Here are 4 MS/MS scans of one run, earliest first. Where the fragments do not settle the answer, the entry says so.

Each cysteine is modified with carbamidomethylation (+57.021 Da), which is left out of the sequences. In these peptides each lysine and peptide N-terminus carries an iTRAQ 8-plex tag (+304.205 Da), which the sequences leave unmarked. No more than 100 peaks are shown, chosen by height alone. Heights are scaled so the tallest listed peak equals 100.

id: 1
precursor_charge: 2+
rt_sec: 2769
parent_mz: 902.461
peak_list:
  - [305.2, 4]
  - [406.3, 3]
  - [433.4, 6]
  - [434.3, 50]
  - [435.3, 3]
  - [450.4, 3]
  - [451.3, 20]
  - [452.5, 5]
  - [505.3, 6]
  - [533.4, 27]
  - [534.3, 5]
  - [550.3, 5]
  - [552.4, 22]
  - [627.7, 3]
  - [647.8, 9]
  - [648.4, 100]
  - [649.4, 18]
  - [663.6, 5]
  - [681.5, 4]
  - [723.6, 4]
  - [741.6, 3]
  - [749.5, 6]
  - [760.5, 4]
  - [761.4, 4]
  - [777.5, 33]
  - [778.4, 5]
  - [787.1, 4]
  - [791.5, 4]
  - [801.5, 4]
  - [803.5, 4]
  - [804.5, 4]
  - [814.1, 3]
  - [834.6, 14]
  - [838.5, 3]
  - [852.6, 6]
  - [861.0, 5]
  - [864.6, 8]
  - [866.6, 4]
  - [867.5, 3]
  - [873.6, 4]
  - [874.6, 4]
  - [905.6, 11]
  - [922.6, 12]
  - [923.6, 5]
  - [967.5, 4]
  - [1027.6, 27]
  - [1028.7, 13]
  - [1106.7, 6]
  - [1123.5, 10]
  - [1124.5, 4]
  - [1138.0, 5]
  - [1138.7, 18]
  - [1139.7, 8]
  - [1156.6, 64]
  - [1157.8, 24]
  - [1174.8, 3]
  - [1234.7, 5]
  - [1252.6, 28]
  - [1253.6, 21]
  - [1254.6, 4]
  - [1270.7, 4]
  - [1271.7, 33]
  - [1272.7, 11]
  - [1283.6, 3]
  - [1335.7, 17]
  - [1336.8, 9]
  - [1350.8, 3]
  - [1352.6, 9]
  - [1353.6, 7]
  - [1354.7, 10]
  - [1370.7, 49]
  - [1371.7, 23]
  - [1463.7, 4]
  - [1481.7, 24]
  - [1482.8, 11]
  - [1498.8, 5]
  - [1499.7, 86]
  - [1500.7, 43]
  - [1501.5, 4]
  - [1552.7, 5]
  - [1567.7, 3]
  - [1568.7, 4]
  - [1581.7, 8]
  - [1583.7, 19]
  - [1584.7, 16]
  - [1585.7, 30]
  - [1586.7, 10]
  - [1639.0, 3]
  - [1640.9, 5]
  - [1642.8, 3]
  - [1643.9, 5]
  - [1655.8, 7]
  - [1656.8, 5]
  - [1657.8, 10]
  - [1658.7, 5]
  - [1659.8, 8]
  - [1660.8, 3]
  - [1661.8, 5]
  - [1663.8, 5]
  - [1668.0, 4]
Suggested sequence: EVDEGAW[+31.9898]ETK (90%)
Molecular formula: C64[13C]14H122N18[15N]2O28 | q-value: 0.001 | Precursor neutral mass: 1802.907 Da | Order not fixed by the main ion series: none
What each peak is: 406.3 = a1; 433.4 = y1-H2O; 434.3 = b1; 435.3 = b1 13C; 451.3 = y1; 452.5 = y1 13C; 533.4 = b2; 552.4 = y2; 648.4 = b3; 649.4 = b3 13C; 681.5 = y3; 749.5 = a4; 777.5 = b4; 778.4 = b4 13C; 834.6 = b5; 905.6 = b6; 1027.6 = y6; 1028.7 = y6 13C; 1123.5 = b7; 1124.5 = b7 13C; 1138.7 = y7-H2O; 1156.6 = y7; 1157.8 = y7 13C; 1234.7 = b8-H2O; 1252.6 = b8; 1271.7 = y8; 1272.7 = y8 13C; 1335.7 = b9-H2O; 1336.8 = b9-H2O 13C; 1370.7 = y9; 1371.7 = y9 13C

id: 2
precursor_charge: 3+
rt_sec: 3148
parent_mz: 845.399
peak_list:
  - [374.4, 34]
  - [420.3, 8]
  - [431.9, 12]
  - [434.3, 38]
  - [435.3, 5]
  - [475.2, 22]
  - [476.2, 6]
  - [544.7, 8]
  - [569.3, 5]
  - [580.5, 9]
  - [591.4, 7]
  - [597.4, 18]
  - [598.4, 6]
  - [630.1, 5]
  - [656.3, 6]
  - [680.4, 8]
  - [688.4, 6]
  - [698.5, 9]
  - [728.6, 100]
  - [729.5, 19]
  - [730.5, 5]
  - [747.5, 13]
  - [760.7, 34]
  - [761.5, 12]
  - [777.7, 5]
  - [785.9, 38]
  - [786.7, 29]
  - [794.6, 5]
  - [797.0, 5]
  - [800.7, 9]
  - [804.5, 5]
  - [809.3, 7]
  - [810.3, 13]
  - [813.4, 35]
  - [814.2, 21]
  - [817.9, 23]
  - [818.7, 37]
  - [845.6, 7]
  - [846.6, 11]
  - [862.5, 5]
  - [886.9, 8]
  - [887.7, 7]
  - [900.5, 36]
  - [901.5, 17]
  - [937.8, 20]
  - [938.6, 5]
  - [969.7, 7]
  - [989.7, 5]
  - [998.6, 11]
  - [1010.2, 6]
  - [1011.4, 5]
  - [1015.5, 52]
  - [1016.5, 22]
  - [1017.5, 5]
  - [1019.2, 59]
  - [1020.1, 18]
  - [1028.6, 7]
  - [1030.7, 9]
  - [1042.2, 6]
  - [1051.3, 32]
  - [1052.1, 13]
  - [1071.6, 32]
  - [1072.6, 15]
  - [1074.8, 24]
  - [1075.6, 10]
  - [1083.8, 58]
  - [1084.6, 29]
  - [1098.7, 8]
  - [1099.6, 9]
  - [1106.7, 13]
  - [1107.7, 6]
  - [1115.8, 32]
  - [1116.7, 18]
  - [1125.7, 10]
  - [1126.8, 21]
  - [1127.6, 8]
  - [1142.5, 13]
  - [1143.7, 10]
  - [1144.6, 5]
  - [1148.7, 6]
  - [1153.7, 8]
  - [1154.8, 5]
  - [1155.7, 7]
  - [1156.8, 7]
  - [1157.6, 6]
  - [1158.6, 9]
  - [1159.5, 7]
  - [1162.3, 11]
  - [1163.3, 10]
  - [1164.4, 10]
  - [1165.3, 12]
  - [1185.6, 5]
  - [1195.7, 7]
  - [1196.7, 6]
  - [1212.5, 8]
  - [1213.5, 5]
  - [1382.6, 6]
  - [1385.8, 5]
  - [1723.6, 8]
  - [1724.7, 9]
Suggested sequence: EYTSDDM[+15.9949]NVAPEDRVW[+31.9898]VR (80%); something unlisted (20%)
Precursor neutral mass: 2533.175 Da
What each peak is: 374.4 = y5++; 420.3 = y10+++; 431.9 = y6++; 434.3 = b1; 435.3 = b1 13C; 475.2 = y3-NH3; 476.2 = y3-NH3 13C; 569.3 = a2; 580.5 = y9++; 591.4 = y4; 597.4 = b2; 598.4 = b2 13C; 630.1 = y10++; 680.4 = b3-H2O; 688.4 = b9++; 698.5 = b3; 747.5 = y5; 760.7 = y12++; 817.9 = y13++; 862.5 = y6; 900.5 = b5; 901.5 = b5 13C; 969.7 = y16++; 1015.5 = b6; 1016.5 = b6 13C; 1051.3 = y17++; 1071.6 = y8-NH3; 1072.6 = y8-NH3 13C; 1162.3 = b7

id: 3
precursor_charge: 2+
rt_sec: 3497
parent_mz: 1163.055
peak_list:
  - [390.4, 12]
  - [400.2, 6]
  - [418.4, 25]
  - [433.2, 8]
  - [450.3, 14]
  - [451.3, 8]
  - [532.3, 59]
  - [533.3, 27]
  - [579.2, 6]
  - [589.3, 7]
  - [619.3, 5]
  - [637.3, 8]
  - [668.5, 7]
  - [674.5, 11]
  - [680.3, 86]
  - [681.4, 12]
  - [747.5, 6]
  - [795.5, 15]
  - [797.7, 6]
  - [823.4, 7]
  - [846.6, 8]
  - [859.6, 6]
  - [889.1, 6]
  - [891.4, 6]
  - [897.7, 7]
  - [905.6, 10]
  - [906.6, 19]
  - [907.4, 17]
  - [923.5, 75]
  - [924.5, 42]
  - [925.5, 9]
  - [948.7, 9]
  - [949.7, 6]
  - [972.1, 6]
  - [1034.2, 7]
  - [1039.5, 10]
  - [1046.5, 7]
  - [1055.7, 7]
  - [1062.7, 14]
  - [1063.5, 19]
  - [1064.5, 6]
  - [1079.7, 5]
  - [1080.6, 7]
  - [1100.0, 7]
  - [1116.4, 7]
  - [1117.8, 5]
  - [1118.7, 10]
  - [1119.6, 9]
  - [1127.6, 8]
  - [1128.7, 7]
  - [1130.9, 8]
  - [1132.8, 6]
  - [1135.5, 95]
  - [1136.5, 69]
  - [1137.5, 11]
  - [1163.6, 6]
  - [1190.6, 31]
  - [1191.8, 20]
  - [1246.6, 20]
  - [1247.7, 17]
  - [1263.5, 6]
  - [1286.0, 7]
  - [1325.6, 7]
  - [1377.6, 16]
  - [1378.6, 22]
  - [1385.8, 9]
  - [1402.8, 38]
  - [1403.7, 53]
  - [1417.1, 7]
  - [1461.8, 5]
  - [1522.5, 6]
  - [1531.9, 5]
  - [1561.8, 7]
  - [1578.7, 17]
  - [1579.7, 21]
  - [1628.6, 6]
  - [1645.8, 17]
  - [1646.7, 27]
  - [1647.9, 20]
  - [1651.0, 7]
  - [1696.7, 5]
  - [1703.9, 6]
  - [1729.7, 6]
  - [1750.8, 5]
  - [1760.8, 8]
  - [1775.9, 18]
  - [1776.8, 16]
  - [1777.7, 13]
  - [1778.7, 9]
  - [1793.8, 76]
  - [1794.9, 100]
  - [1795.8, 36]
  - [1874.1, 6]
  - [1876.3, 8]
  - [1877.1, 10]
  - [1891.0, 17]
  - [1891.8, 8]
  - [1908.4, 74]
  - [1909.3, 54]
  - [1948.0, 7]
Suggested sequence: LNPTW[+31.9898]NQPDQDTEAGFR (90%)
Molecular formula: C93[13C]7H149N28[15N]O35 | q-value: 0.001 | Precursor neutral mass: 2324.095 Da | Order not fixed by the main ion series: T4-W5, P8-D9, A14-R17
What each peak is: 390.4 = a1; 418.4 = b1; 433.2 = y4-NH3; 450.3 = y4; 532.3 = b2; 533.3 = b2 13C; 579.2 = y5; 680.3 = y6; 681.4 = y6 13C; 795.5 = y7; 923.5 = y8; 924.5 = y8 13C; 948.7 = b5; 949.7 = b5 13C; 1062.7 = b6; 1135.5 = y10; 1136.5 = y10 13C; 1190.6 = b7; 1246.6 = y11-NH3; 1247.7 = y11-NH3 13C; 1263.5 = y11; 1377.6 = y12; 1385.8 = b9-NH3; 1402.8 = b9; 1578.7 = y13-NH3; 1645.8 = b11; 1696.7 = y14; 1793.8 = y15; 1794.9 = y15 13C

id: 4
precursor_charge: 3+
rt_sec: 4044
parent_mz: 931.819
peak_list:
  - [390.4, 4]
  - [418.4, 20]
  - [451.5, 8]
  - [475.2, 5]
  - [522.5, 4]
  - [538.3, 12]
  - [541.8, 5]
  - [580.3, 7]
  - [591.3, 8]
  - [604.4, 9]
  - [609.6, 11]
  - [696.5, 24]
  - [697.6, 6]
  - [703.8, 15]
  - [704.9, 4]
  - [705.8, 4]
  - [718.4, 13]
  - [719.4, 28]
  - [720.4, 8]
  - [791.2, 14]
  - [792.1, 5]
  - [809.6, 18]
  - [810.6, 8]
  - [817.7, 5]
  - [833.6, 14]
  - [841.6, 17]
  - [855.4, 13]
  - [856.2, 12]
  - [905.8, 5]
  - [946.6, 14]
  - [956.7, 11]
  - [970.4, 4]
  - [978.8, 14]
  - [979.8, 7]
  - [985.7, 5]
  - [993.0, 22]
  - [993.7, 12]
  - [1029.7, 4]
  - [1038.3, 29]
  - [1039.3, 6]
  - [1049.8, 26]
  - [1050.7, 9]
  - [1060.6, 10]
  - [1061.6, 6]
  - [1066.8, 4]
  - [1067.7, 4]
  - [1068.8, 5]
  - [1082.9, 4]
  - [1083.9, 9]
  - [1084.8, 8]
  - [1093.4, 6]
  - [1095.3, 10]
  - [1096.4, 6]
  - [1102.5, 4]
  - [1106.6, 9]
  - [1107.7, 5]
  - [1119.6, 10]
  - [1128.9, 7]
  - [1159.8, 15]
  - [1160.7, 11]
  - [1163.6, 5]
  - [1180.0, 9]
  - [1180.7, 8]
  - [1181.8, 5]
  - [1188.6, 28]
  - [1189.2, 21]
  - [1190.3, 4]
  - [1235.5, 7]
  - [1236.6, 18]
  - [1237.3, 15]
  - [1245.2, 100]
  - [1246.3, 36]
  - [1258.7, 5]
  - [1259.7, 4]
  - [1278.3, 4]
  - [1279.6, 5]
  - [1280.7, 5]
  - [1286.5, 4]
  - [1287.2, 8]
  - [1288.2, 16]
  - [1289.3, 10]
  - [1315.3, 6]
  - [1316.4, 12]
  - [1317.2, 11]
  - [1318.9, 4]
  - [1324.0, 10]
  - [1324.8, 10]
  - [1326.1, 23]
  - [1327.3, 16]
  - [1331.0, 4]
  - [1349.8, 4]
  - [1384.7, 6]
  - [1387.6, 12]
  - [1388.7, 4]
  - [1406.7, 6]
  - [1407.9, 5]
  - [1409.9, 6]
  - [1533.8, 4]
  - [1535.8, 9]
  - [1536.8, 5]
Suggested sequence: LGEDNINVVEGNEQFISASK, carrying a sodium ion in place of a proton (+21.982 Da) at an undetermined site (90%)
Precursor neutral mass: 2792.435 Da
What each peak is: 390.4 = a1; 418.4 = b1; 451.5 = y1; 538.3 = y2; 604.4 = b3; 609.6 = y3; 696.5 = y4; 697.6 = y4 13C; 703.8 = y10++; 719.4 = b4; 720.4 = b4 13C; 809.6 = y5; 810.6 = y5 13C; 833.6 = b5; 855.4 = b13++; 946.6 = b6; 956.7 = y6; 993.0 = b15++; 1038.3 = y16++; 1049.8 = b16++; 1060.6 = b7; 1061.6 = b7 13C; 1066.8 = y7-H2O; 1067.7 = y7-NH3; 1188.6 = y19++; 1349.8 = y9; 1535.8 = y11; 1536.8 = y11 13C

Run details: Sampled organism(s): Rattus rattus. Proteins digested, iTRAQ 8-plex labelled, pooled, fractionated by liquid chromatography (fractions each run separately), analysed by LC-MS/MS on LTQ Orbitrap Velos. Sample details: material: INS-1E insulinoma cells; strain: INS-1E. The protease here was trypsin. The spectra come from LTQ Orbitrap Velos, and fragmentation was by CID. MS2 resolution: low (0.5 m/z tolerance).